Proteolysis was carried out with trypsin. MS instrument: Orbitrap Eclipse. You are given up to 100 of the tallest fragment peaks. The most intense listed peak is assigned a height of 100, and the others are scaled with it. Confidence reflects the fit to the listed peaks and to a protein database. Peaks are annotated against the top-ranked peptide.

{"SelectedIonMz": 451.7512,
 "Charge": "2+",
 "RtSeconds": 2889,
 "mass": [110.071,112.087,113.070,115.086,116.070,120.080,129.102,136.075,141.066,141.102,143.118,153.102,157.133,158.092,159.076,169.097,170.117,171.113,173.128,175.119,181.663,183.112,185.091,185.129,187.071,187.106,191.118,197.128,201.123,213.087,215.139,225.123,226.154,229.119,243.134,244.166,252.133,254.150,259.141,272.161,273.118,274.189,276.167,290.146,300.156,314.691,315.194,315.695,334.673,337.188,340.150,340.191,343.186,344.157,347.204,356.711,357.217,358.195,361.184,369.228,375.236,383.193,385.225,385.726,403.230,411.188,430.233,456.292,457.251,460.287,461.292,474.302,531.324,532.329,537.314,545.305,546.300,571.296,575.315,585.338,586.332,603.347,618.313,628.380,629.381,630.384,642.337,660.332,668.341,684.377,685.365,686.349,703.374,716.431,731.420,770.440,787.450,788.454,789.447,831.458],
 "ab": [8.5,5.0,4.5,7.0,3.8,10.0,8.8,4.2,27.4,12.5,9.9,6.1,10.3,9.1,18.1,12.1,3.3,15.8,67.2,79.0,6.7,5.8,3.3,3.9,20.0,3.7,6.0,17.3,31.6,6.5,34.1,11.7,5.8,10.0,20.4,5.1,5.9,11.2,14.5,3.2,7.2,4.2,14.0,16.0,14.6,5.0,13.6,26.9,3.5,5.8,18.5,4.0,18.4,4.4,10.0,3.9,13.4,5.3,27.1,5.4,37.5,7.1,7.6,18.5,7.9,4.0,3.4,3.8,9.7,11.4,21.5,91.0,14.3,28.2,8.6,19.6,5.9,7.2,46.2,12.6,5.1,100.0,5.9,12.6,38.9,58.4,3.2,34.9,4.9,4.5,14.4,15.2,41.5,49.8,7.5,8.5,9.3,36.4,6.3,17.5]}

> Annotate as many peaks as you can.
y1 +R: 175.12
y2 +T: 276.17
y3 +V: 375.24
y4 +V: 474.30
y5 +E: 603.35
y6 +L: 716.43
y7 +D: 831.46
b2 +AD: 187.07
b3 +L: 300.16
y1-17: 158.09
y2-17: 259.14
y4-18: 456.29
y5-18: 585.34
b4-18: 411.19
a2: 159.08
a3: 272.16
imm. R-17: 112.09

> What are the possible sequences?
ADLEVVTR (prob. 0.99)
Likely interfering peptide: IGTPALATR (2+, m/z 450.27): b2 171.11, y3 347.20, y4 460.29, y5 531.32, y6 628.38